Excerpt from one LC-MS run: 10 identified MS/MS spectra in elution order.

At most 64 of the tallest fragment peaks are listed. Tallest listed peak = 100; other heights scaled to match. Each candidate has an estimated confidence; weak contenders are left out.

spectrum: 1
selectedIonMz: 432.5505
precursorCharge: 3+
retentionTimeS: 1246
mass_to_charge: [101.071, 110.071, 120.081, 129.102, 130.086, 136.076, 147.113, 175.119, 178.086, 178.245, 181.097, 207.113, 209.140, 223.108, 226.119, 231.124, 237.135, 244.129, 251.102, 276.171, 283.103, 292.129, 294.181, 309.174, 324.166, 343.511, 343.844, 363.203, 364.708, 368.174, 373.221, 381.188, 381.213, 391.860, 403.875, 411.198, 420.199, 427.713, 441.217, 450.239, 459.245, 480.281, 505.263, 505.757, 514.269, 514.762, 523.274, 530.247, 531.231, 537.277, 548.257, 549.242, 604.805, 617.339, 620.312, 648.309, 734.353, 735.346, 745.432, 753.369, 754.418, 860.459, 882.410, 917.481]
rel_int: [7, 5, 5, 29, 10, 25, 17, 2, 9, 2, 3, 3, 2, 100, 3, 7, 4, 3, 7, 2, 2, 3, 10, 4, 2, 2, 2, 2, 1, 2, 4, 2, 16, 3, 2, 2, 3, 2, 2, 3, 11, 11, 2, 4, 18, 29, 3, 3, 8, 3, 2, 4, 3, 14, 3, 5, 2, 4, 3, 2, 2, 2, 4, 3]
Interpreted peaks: 223.11 [a2] | 129.10 [y1-H2O] | 514.76 [y9-NH3^2+] | 136.08 [immonium Y] | 514.27 [y9-H2O^2+] | 147.11 [y1] | 381.21 [y3] | 617.34 [y5] | 459.25 [y8^2+] | 480.28 [y4] | 130.09 [y1-NH3] | 294.18 [y2] | 251.10 [b2] | 101.07 [immonium Q] | 110.07 [immonium H] | 120.08 [immonium F] | 237.14 [int(HV)] | 309.17 [y5^2+] | 373.22 [y6^2+] | 523.27 [y9^2+] | 917.48 [y8] | 450.24 [y8-H2O^2+] | 745.43 [y6] | 292.13 [int(YQ)] | 604.81 [y10^2+] | 244.13 [int(DK)] | 209.14 [int(HV-CO)] | 324.17 [int(HVS)] | 860.46 [y7] | 363.20 [y3-H2O] | 381.19 [int(DKH)] | 276.17 [y2-H2O] | 364.71 [y6-NH3^2+]
Putative IDs:
1. SYQGDKHVSFK (99%)
PTMs: none
Monoisotopic mass: 1294.6306 Da
Bonds covered: 10 of 10
Precursor neutral mass: 1294.630 Da

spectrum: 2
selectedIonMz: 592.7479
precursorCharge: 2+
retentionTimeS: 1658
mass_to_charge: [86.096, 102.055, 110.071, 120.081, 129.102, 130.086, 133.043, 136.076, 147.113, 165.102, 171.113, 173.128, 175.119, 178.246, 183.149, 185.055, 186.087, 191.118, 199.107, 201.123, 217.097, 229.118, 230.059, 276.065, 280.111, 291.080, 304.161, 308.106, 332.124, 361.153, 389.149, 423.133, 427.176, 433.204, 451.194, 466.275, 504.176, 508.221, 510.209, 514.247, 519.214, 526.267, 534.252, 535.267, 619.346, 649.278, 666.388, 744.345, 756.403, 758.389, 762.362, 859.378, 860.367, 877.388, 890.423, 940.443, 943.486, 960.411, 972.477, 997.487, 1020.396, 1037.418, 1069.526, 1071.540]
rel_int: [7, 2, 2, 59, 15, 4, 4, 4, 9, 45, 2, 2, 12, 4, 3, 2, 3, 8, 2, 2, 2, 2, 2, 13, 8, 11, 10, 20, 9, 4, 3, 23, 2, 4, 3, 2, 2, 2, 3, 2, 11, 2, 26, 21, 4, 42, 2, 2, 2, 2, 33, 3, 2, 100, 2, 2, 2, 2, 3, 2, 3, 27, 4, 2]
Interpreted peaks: 877.39 [y7] | 120.08 [immonium F] | 649.28 [y5] | 762.36 [y6] | 1037.42 [y8] | 534.25 [y4] | 423.13 [b3] | 308.11 [b2] | 276.07 [int(C(+57.02)D)] | 175.12 [y1] | 519.21 [y8^2+] | 304.16 [y2] | 280.11 [a2] | 86.10 [immonium L/I] | 433.20 [y3] | 133.04 [immonium C(cam)] | 510.21 [y8-H2O^2+] | 389.15 [int(C(+57.02)DI)] | 859.38 [y7-H2O] | 1020.40 [y8-NH3] | 860.37 [y7-NH3] | 201.12 [int(DI-CO)] | 504.18 [int(C(+57.02)DID)] | 744.35 [y6-H2O] | 102.06 [immonium E] | 229.12 [int(DI)]
Putative IDs:
1. FC(+57.02)DIDTEER (99%)
PTMs: carbamidomethylation on C2
Monoisotopic mass: 1183.4816 Da
Bonds covered: 8 of 8
Precursor neutral mass: 1183.481 Da
Probable co-eluting peptide: IPTDHPEFVK/2 at m/z 591.81, with 147.11 [y1] | 619.35 [y5] | 756.40 [y6] | 972.48 [y8] | 1069.53 [y9]

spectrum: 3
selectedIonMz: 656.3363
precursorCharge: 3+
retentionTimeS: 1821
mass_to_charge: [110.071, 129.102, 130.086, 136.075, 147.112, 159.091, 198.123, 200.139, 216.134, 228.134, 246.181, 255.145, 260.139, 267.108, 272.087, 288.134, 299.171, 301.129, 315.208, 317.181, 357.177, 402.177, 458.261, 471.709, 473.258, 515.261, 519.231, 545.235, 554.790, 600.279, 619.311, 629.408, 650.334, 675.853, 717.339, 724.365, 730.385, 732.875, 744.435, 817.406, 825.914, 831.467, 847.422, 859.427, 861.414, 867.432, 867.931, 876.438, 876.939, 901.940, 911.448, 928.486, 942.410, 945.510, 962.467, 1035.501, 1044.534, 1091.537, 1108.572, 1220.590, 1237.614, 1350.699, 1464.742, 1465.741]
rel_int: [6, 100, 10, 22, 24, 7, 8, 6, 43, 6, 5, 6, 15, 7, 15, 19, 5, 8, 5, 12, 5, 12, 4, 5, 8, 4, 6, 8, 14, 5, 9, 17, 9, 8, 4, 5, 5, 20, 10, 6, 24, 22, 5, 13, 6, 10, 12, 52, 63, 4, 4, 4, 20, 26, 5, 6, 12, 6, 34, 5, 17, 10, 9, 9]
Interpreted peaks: 129.10 [y1-H2O] | 876.94 [y14^2+ 13C] | 876.44 [y14^2+] | 216.13 [b2] | 1108.57 [y9] | 945.51 [y8] | 147.11 [y1] | 825.91 [y13^2+] | 831.47 [y7] | 136.08 [immonium Y] | 732.88 [y12^2+] | 288.13 [int(TW)] | 629.41 [y5] | 1237.61 [y10] | 260.14 [int(TW-CO)] | 554.79 [y9^2+] | 859.43 [b7] | 317.18 [b3] | 402.18 [int(TWN)] | 867.93 [y14-NH3^2+] | 130.09 [y1-NH3] | 744.44 [y6] | 867.43 [y14-H2O^2+] | 1350.70 [y11] | 650.33 [precursor-H2O^3+] | 1465.74 [y12 13C] | 1464.74 [y12] | 619.31 [y10^2+] | 473.26 [y8^2+] | 198.12 [b2-H2O] | 301.13 [int(WN)] | 675.85 [y11^2+] | 159.09 [immonium W] | 200.14 [int(NL-CO)] | 817.41 [y13-NH3^2+] | 228.13 [int(NL)] | 1091.54 [y9-NH3] | 861.41 [b14^2+] | 299.17 [b3-H2O] | 357.18 [int(NLE)] | 246.18 [y2] | 1220.59 [y10-NH3] | 730.39 [b6] | 600.28 [b5-NH3] | 315.21 [y5^2+] | 724.37 [y12-NH3^2+] | 515.26 [int(TWNL)] | 901.94 [b15-H2O^2+] | 928.49 [y8-NH3]
Putative IDs:
1. SKTWNLEYNSDNRLVK (99%)
PTMs: none
Monoisotopic mass: 1965.9908 Da
Bonds covered: 12 of 15
Precursor neutral mass: 1965.987 Da

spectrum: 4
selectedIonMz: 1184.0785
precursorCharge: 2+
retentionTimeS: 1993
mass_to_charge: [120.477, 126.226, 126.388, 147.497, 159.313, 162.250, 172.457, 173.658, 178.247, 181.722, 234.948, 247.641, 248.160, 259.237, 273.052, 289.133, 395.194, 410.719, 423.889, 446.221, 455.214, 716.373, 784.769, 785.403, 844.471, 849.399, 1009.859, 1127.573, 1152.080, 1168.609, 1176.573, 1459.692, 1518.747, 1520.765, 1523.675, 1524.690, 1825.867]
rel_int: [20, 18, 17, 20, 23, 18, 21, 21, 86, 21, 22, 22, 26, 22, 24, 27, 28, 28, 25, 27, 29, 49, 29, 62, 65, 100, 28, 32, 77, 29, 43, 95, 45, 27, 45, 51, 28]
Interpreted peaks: 849.40 [y7] | 1459.69 [y13-CH4SO] | 1152.08 [precursor-CH4SO^2+] | 844.47 [b7] | 785.40 [y7-CH4SO] | 1524.69 [y13 13C] | 716.37 [b6] | 1518.75 [b13] | 1523.68 [y13] | 1176.57 [y10-CH4SO] | 1127.57 [b10] | 455.21 [int(VEPE)] | 395.19 [y3] | 446.22 [y4-CH4SO] | 248.16 [y2]
Putative IDs:
1. KTVNLC(+57.02)KPADYVEPEIDM(+15.99)TK (90%)
PTMs: carbamidomethylation on C6 and oxidation on M18
Monoisotopic mass: 2366.1498 Da
Bonds covered: 6 of 19
Precursor neutral mass: 2366.142 Da

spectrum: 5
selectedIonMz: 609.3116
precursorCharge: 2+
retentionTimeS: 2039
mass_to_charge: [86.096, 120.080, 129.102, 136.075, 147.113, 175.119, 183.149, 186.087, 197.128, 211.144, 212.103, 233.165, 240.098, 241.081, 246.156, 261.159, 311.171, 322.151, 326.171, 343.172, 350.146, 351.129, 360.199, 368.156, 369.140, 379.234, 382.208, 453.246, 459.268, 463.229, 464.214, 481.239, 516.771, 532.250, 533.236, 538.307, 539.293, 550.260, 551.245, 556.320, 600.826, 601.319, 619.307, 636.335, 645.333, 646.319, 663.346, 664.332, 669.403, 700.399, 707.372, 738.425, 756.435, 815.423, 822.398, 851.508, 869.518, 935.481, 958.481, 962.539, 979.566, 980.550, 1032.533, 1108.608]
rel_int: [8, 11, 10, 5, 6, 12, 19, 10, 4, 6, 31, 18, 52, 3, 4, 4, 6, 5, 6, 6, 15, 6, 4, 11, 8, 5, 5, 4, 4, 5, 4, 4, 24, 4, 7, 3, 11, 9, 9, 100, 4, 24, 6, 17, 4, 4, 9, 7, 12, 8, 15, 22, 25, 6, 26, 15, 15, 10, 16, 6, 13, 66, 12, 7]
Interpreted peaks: 822.40 [y8] | 516.77 [y10^2+] | 707.37 [y7] | 1032.53 [y10] | 120.08 [immonium F] | 935.48 [y9] | 129.10 [y1-H2O] | 186.09 [b2] | 550.26 [b6-H2O] | 551.25 [b6-NH3] | 86.10 [immonium L/I] | 147.11 [y1]
Putative IDs:
1. ANPLDGPATFSK (90%)
PTMs: none
Monoisotopic mass: 1216.6088 Da
Bonds covered: 5 of 11
Precursor neutral mass: 1216.609 Da

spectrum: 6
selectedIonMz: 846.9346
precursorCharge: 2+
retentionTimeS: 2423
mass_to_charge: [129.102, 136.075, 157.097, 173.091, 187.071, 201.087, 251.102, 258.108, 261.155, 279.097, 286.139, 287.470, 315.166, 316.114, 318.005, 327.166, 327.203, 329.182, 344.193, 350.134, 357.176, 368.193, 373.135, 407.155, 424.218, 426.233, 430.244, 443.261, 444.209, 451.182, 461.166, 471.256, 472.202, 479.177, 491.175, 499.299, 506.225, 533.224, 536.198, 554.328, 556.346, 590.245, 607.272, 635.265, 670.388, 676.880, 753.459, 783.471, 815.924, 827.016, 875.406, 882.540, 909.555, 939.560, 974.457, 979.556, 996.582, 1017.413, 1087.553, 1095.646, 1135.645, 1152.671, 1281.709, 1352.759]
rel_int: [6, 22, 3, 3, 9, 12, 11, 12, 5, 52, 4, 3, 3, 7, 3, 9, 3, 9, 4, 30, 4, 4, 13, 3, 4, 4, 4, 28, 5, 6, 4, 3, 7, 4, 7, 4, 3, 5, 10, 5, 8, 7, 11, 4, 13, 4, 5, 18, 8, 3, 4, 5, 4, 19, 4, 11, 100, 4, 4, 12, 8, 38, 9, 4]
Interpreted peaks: 279.10 [b2] | 350.13 [b3] | 136.08 [immonium Y] | 373.14 [int(DAEG)] | 258.11 [int(AEG)] | 251.10 [a2] | 607.27 [a6] | 536.20 [b5] | 316.11 [int(DAE)] | 129.10 [y1-H2O] | 451.18 [a4] | 261.16 [y2] | 461.17 [b4-H2O] | 357.18 [int(AEGV)] | 286.14 [int(EGV)] | 635.27 [b6] | 479.18 [b4] | 327.20 [int(VLN)]
Putative IDs:
1. YDAEGVGGVLNIIMNK (90%)
PTMs: none
Monoisotopic mass: 1691.8553 Da
Bonds covered: 6 of 15
Precursor neutral mass: 1691.855 Da

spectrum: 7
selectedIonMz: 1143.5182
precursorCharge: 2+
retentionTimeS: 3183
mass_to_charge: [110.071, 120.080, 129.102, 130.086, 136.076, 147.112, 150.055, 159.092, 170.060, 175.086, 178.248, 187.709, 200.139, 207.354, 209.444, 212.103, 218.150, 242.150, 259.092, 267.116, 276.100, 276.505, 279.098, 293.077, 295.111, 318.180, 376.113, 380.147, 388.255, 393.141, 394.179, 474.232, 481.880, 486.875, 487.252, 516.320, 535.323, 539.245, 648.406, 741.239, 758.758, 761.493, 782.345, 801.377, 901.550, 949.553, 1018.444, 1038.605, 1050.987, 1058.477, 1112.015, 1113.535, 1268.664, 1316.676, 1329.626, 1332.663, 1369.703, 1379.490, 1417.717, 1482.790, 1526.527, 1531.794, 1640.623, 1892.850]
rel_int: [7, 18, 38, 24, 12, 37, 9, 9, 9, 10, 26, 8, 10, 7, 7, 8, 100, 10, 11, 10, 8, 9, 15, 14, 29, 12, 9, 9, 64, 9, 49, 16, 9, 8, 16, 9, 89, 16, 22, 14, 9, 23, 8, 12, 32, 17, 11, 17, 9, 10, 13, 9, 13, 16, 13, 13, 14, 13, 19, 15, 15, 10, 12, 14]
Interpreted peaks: 394.18 [b3] | 129.10 [y1-H2O] | 147.11 [y1] | 295.11 [b2] | 130.09 [y1-NH3] | 120.08 [immonium F] | 487.25 [y4] | 1892.85 [y17] | 1329.63 [y12] | 801.38 [y7] | 267.12 [a2]
Putative IDs:
1. M(+15.99)FVFMADVQALTDNAENPEK (90%)
PTMs: oxidation on M1
Monoisotopic mass: 2285.0344 Da
Bonds covered: 6 of 19
Precursor neutral mass: 2285.022 Da

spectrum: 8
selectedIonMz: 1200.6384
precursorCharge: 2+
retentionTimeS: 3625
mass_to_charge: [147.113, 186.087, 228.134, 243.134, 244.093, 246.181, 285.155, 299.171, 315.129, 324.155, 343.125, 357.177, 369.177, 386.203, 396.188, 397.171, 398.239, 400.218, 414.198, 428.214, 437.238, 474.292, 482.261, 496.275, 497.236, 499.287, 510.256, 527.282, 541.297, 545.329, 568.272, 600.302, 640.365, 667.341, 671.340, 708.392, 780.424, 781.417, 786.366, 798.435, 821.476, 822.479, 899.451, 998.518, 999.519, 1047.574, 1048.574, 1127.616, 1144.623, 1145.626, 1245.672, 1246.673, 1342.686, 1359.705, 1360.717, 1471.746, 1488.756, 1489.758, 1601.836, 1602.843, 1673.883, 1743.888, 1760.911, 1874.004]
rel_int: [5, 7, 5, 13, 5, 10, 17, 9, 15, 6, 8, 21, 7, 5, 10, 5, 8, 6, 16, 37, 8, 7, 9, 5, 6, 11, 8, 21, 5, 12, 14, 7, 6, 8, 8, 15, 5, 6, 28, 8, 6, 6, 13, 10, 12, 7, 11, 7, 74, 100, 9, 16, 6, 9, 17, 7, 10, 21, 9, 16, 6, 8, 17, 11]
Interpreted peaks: 1145.63 [y10 13C] | 1144.62 [y10] | 428.21 [b4] | 1489.76 [y13 13C] | 357.18 [b3] | 527.28 [b5] | 285.16 [int(NAV)] | 1360.72 [y12 13C] | 1246.67 [y11 13C] | 414.20 [int(ENAV)] | 1602.84 [y14 13C] | 315.13 [int(ENA)] | 708.39 [y6] | 243.13 [b2] | 545.33 [y5] | 1048.57 [y9 13C] | 499.29 [a5] | 1488.76 [y13] | 246.18 [y2] | 1601.84 [y14] | 1245.67 [y11] | 1359.71 [y12] | 510.26 [b5-NH3] | 398.24 [int(NAVL)] | 798.44 [b8] | 671.34 [int(PPELYA)] | 437.24 [int(PPEL)] | 474.29 [y4] | 1047.57 [y9] | 600.30 [int(PPELY)] | 324.16 [int(PPE)] | 1673.88 [b16-H2O] | 400.22 [a4] | 1342.69 [y12-NH3] | 822.48 [y7 13C] | 821.48 [y7] | 640.37 [b6] | 780.42 [b8-H2O] | 147.11 [y1]
Putative IDs:
1. IENAVLSALENTPPELYADIVK selected as M+1 (90%)
PTMs: none
Monoisotopic mass: 2398.2632 Da
Bonds covered: 17 of 21
Precursor neutral mass: 2399.262 Da (M+1 peak)

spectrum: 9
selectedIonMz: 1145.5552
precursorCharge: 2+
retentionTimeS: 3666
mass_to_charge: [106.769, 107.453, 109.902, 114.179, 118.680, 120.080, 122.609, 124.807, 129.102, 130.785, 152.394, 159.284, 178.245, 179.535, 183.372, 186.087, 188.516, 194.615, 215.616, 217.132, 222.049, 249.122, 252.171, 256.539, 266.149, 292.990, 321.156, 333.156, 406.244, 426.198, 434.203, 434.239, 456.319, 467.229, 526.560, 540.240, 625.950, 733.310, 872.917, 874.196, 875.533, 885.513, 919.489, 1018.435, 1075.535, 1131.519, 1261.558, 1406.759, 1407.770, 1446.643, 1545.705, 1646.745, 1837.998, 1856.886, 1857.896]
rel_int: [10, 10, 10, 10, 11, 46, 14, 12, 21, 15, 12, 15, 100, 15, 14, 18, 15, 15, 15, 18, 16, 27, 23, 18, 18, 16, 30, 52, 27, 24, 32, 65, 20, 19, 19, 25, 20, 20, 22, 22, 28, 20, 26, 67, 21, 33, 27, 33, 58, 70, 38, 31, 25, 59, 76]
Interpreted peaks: 1857.90 [y15 13C] | 1446.64 [y11] | 1018.44 [y8] | 1856.89 [y15] | 333.16 [b3] | 120.08 [immonium F] | 1545.71 [y12] | 1131.52 [y9] | 434.20 [b4] | 1646.75 [y13] | 186.09 [b2]
Putative IDs:
1. NAFTPLTVWEISQAFSYC(+57.02)R (90%)
PTMs: carbamidomethylation on C18
Monoisotopic mass: 2289.0888 Da
Bonds covered: 8 of 18
Precursor neutral mass: 2289.096 Da

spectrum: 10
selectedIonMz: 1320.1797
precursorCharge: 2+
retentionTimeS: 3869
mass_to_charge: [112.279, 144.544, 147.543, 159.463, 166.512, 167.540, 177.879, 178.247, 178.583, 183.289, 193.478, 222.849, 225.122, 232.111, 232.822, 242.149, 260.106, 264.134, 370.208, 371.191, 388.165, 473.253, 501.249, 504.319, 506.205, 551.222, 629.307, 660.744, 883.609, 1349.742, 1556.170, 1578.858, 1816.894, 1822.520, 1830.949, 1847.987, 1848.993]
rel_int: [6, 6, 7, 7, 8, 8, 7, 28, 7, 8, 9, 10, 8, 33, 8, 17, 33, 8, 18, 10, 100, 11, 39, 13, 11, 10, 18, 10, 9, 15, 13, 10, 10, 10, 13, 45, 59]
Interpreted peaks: 388.17 [b3] | 1848.99 [y18 13C] | 1847.99 [y18] | 501.25 [b4] | 260.11 [b2] | 232.11 [a2] | 370.21 [int(QIQ)] | 629.31 [b5] | 242.15 [int(QI)] | 1349.74 [y12] | 504.32 [y4] | 1830.95 [y18-NH3] | 473.25 [a4] | 1578.86 [y15] | 371.19 [int(PTAT)]
Putative IDs:
1. C(+57.02)VQIQYPTATGAGFNSIIDVLLMK (90%)
PTMs: carbamidomethylation on C1
Monoisotopic mass: 2638.3499 Da
Bonds covered: 8 of 23
Precursor neutral mass: 2638.345 Da

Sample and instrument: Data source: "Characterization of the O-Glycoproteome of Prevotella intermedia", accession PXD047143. The sample comes from Prevotella intermedia ATCC 25611 = DSM 20706. Recorded for this sample: strain: ATCC 25611. The enzyme used for digestion was trypsin. Instrument used: Orbitrap Fusion Lumos.